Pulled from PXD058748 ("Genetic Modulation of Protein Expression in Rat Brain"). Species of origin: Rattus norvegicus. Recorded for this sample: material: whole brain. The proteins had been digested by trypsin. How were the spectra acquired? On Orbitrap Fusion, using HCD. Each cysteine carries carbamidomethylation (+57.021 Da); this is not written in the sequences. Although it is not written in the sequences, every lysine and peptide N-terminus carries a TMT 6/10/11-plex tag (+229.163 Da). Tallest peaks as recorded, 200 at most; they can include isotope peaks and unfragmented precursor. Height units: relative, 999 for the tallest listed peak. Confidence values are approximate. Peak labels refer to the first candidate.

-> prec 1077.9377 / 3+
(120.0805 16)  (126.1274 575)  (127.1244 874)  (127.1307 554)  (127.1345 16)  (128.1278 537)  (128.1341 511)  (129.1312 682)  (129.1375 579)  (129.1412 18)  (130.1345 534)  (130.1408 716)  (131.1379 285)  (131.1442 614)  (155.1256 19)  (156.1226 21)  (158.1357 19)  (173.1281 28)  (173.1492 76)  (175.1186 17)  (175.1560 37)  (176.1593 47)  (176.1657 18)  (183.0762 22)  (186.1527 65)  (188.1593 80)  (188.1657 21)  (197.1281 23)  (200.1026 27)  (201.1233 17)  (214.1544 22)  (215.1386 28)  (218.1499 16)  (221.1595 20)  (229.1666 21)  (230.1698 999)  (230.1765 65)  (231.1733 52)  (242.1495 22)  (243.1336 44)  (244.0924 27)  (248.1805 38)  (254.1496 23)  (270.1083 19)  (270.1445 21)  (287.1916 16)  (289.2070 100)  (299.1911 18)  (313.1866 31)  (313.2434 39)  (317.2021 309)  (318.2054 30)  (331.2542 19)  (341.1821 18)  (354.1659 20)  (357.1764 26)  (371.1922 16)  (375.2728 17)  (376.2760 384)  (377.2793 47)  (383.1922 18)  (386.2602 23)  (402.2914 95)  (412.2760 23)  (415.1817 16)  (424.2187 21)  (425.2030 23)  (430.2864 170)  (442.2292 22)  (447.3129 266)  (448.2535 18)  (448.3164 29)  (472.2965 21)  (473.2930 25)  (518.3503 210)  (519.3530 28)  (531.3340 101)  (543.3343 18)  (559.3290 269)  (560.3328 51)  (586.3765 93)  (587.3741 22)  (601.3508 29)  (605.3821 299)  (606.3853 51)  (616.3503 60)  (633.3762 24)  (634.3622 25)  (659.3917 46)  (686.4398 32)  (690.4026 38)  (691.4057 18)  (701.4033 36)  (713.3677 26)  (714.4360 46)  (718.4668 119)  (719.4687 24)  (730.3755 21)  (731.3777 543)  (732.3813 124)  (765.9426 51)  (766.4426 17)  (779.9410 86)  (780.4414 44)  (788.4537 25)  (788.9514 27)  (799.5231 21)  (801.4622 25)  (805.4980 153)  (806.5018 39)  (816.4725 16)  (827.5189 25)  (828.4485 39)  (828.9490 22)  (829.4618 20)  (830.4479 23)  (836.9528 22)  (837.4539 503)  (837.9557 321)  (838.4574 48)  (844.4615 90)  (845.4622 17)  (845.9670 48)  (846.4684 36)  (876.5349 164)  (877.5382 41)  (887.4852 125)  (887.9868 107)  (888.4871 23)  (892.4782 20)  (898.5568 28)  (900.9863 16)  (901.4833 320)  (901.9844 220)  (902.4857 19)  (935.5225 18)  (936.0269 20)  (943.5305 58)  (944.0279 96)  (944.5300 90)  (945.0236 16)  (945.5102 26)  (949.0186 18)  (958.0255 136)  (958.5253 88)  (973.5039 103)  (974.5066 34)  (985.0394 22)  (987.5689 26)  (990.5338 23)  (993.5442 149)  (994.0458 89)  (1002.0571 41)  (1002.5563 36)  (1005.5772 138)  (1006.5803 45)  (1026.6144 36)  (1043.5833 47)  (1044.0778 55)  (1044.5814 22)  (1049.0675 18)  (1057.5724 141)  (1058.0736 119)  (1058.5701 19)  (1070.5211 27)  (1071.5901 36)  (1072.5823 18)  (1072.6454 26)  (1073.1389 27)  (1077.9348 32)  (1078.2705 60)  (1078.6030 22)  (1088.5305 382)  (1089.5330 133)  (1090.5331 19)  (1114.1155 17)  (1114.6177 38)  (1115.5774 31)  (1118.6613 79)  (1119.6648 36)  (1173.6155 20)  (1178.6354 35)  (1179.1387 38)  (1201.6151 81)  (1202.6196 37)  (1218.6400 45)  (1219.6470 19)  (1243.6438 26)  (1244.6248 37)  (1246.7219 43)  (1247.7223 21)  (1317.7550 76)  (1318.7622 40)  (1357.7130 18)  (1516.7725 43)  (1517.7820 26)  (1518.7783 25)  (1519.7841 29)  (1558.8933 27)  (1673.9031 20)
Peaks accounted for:
| m/z | ion |
|---|---|
| 126.1274 | reporter |
| 127.1244 | reporter |
| 127.1307 | reporter |
| 127.1345 | reporter |
| 128.1278 | reporter |
| 128.1341 | reporter |
| 129.1312 | reporter |
| 129.1375 | reporter |
| 129.1412 | reporter |
| 130.1345 | reporter |
| 130.1408 | reporter |
| 131.1379 | reporter |
| 131.1442 | reporter |
| 173.1281 | internal SL-CO |
| 200.1026 | internal AQ |
| 201.1233 | internal SL |
| 214.1544 | internal QI-CO |
| 215.1386 | internal LE-CO |
| 230.1698 | intact tag |
| 231.1733 | intact tag 13C |
| 242.1495 | internal QI |
| 243.1336 | internal LE |
| 244.0924 | internal DQ |
| 289.2070 | a1 |
| 313.1866 | internal QIA |
| 317.2021 | b1 |
| 318.2054 | b1 13C |
| 357.1764 | internal DQI |
| 371.1922 | internal QLE |
| 376.2760 | y1 |
| 377.2793 | y1 13C |
| 402.2914 | a2 |
| 412.2760 | b2-H2O |
| 415.1817 | internal LEGD |
| 430.2864 | b2 |
| 442.2292 | internal AQLE |
| 447.3129 | y2 |
| 448.3164 | y2 13C |
| 473.2930 | internal KD |
| 518.3503 | y3 |
| 519.3530 | y3 13C |
| 531.3340 | a3 |
| 559.3290 | b3 |
| 560.3328 | b3 13C |
| 586.3765 | internal DLK |
| 587.3741 | y4-H2O |
| 601.3508 | internal KDQ |
| 605.3821 | y4 |
| 606.3853 | y4 13C |
| 616.3503 | b4 |
| 701.4033 | internal DLKD |
| 713.3677 | b5-H2O |
| 714.4360 | internal LKDQ |
| 718.4668 | y5 |
| 719.4687 | y5 13C |
| 731.3777 | b5 |
| 732.3813 | b5 13C |
| 779.9410 | b10²⁺ |
| 780.4414 | b10²⁺ 13C |
| 805.4980 | y6 |
| 806.5018 | y6 13C |
| 828.4485 | b11-H2O²⁺ |
| 828.9490 | b11-H2O²⁺ 13C |
| 837.4539 | b11²⁺ |
| 837.9557 | b11²⁺ 13C |
| 838.4574 | b11²⁺ 13C2 |
| 844.4615 | b6 |
| 845.4622 | b6 13C |
| 876.5349 | y7 |
| 877.5382 | y7 13C |
| 892.4782 | b12-H2O²⁺ |
| 901.4833 | b12²⁺ |
| 901.9844 | b12²⁺ 13C |
| 902.4857 | b12²⁺ 13C2 |
| 945.5102 | a7 |
| 949.0186 | b13-H2O²⁺ |
| 958.0255 | b13²⁺ |
| 958.5253 | b13²⁺ 13C |
| 973.5039 | b7 |
| 974.5066 | b7 13C |
| 985.0394 | b14-NH3²⁺ |
| 987.5689 | y8-H2O |
| 993.5442 | b14²⁺ |
| 994.0458 | b14²⁺ 13C |
| 1005.5772 | y8 |
| 1006.5803 | y8 13C |
| 1049.0675 | b15-NH3²⁺ |
| 1057.5724 | b15²⁺ |
| 1058.0736 | b15²⁺ 13C |
| 1058.5701 | b15²⁺ 13C2 |
| 1070.5211 | b8-H2O |
| 1072.6454 | y16²⁺ |
| 1073.1389 | y16²⁺ 13C |
| 1077.9348 | parent³⁺ |
| 1078.2705 | parent³⁺ 13C |
| 1078.6030 | parent³⁺ 13C2 |
| 1088.5305 | b8 |
| 1089.5330 | b8 13C |
| 1090.5331 | b8 13C2 |
| 1114.1155 | b16²⁺ |
| 1114.6177 | b16²⁺ 13C |
| 1118.6613 | y9 |
| 1119.6648 | y9 13C |
| 1173.6155 | a9 |
| 1178.6354 | b17²⁺ |
| 1179.1387 | b17²⁺ 13C |
| 1201.6151 | b9 |
| 1202.6196 | b9 13C |
| 1246.7219 | y10 |
| 1247.7223 | y10 13C |
| 1317.7550 | y11 |
| 1318.7622 | y11 13C |
| 1673.9031 | b11 |
Possible peptides:
- SLEGDLEDLKDQIAQLEASLSAAK (near certain, 99%)
Modifications: only the fixed ones | Chemical formula: C132[13C]12H242N31[15N]3O48 | Calculated monoisotopic mass: 3230.7854 Da | Error: +1.8 ppm | Matched intensity: 85% | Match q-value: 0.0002 | Order not fixed by the main ion series: none